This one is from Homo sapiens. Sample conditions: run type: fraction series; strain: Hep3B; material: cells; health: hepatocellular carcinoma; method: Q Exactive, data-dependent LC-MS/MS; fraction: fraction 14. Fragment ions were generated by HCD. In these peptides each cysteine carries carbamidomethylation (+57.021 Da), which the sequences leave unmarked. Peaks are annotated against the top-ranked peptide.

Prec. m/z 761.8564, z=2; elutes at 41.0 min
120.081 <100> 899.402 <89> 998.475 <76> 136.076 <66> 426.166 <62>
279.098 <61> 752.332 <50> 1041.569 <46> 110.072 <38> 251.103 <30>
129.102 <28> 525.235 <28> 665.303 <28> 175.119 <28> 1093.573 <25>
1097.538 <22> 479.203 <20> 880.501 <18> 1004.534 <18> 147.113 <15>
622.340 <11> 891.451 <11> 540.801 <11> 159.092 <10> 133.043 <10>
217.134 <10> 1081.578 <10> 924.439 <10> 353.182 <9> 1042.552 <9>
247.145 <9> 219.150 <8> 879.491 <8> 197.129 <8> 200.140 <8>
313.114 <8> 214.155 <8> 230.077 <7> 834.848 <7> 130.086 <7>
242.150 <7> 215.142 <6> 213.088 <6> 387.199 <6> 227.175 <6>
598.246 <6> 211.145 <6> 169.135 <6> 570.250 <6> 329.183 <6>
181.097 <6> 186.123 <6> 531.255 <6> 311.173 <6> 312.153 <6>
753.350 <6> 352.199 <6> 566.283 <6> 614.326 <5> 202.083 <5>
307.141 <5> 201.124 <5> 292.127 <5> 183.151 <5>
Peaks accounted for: 175.119: y1 +R; 479.203: y4 +SCG; 665.303: y6 +SV; 752.332: y7 +S; 899.402: y8 +F; 998.475: y9 +V; 1097.538: y10 +V; 279.098: b2 +DY; 426.166: b3 +F; 525.235: b4 +V; 251.103: a2; 219.150: internal FV-CO; 247.145: internal FV; 120.081: imm F; 133.043: imm C(cam); 136.076: imm Y
Top hit: DYFVVFSSVSCGR - 0.99
Formula: C68H99N17O21S; Calculated monoisotopic mass: 1521.6922 Da; Explained intensity: 59%; Bond coverage: 8 of 12; Protein match: Fatty acid synthase (FASN, P49327); Organism: Homo sapiens; Precursor neutral mass: 1521.698 Da; Order not shown by the fragments: D1-Y2, S8-V9, S10-G12